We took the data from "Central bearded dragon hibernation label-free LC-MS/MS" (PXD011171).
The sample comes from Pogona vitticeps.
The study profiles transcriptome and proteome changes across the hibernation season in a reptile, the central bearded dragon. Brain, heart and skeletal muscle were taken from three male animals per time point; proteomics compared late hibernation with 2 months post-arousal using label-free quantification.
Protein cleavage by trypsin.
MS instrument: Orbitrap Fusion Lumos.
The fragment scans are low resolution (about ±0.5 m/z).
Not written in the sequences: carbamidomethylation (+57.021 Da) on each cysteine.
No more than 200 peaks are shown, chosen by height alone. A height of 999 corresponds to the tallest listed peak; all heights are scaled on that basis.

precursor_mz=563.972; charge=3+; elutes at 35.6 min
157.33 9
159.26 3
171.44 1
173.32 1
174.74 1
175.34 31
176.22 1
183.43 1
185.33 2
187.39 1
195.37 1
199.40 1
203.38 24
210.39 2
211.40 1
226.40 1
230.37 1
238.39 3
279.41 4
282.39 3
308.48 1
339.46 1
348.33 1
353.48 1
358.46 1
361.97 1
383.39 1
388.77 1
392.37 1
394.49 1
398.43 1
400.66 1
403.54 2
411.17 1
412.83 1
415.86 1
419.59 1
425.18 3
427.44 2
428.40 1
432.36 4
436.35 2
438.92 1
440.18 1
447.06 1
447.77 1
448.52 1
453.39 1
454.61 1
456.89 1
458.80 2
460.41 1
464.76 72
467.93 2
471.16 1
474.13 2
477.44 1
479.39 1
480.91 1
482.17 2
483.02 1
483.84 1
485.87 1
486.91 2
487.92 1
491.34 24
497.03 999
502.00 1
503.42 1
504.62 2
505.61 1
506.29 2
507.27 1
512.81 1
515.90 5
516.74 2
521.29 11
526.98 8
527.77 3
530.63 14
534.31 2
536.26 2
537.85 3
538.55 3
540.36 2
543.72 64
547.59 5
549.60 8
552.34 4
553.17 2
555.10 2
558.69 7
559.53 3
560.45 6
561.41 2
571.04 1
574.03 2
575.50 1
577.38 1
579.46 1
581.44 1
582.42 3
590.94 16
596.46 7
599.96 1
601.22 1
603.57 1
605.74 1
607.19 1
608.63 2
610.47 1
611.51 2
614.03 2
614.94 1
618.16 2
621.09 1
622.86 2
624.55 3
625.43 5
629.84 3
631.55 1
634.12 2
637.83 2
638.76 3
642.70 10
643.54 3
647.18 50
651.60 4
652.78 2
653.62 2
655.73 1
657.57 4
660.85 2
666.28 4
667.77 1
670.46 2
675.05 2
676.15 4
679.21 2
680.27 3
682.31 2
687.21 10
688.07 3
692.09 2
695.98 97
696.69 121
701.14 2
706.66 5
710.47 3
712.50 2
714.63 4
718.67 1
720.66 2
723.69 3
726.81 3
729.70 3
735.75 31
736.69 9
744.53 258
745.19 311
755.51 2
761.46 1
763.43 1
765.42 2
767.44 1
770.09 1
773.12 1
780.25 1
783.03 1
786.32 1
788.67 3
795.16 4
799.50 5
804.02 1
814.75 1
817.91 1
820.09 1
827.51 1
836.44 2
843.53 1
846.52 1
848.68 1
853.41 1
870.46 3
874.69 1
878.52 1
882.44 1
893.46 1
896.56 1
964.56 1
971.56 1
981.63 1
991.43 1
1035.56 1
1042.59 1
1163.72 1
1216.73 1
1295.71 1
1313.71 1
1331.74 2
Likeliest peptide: TTPPLQAKGRGSSFSR 90%
Monoisotopic mass: 1688.8958 Da
Explained intensity: 58%
Taxon: Pogona vitticeps
Neutral mass: 1688.894 Da
Identified fragments:
y9^2+ 491.34
y12^2+ 647.18
y13^2+ 695.98
y14^2+ 744.53
y14^3+ 497.03
b2 203.38